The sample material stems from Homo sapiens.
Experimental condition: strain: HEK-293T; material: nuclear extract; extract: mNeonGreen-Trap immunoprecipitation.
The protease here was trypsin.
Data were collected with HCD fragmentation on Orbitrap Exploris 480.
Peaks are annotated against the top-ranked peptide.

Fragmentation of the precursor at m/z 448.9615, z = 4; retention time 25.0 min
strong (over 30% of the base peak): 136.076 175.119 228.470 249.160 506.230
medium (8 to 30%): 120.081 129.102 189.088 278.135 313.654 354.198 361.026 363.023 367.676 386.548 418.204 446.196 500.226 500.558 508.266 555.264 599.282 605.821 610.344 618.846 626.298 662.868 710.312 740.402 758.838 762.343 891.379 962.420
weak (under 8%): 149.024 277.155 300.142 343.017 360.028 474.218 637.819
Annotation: 136.08 = imm. Y, 175.12 = y(1), 249.16 = a(2), 277.16 = b(2), 278.14 = y(4)++, 313.65 = y(5)++, 418.20 = y(3), 506.23 = y(12)+++, 555.26 = y(4), 599.28 = int. PSREE, 626.30 = y(5), 710.31 = y(11)++, 758.84 = y(12)++, 762.34 = int. PSREEY
ID: IYPSREEYEAHQDR - 90%
Modifications: none
Mass error: -0.4 ppm
Bond coverage: 6 of 13
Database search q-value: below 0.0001
Source protein: E3 ubiquitin-protein ligase RING1 (RING1, Q06587)
Species: Homo sapiens
Observed mass: 1791.817 Da
Order not shown by the fragments: I1-Y2, S4-E9, Q12-D13